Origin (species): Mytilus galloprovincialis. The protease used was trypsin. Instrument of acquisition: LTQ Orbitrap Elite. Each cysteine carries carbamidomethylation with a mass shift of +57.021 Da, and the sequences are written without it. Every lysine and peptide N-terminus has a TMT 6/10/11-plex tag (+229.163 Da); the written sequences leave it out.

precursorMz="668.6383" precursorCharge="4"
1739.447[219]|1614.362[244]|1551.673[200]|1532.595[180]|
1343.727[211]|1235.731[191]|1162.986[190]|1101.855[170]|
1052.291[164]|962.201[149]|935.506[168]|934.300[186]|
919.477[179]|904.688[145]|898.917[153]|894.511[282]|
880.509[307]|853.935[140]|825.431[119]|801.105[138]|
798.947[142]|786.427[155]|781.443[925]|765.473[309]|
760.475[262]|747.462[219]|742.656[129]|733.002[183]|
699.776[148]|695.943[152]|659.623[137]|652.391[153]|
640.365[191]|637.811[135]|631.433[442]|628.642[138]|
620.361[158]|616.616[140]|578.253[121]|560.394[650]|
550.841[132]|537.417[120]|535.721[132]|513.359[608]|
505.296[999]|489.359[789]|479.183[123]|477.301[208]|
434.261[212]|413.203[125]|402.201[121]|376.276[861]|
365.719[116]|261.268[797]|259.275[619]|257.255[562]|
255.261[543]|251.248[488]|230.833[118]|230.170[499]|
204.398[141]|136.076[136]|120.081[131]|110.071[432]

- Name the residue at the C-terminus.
  Lysine, K.

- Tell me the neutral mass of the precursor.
  M = (m/z − 1.00728) × 4 = 2670.524 Da.

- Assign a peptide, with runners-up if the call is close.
  GFAYIVFKDPSEVEAALK, probability 0.99

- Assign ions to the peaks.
  120.081  Imm-F
136.076  Imm-Y
230.170  cleaved tag
376.276  y1
413.203  internal PSEV
434.261  b2
477.301  a3
489.359  y2
505.296  b3
560.394  y3
620.361  internal FKD
631.433  y4
760.475  y5
781.443  b5
880.509  b6

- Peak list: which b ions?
  b2, b3, b5 and b6.

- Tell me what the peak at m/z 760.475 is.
  That peak, m/z 760.475, is y5: the last 5 residues (EAALK), charge 1+.

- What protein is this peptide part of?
  Nucleolin (MGAL_10B047439, A0A8B6EPX2), residues 364 to 381.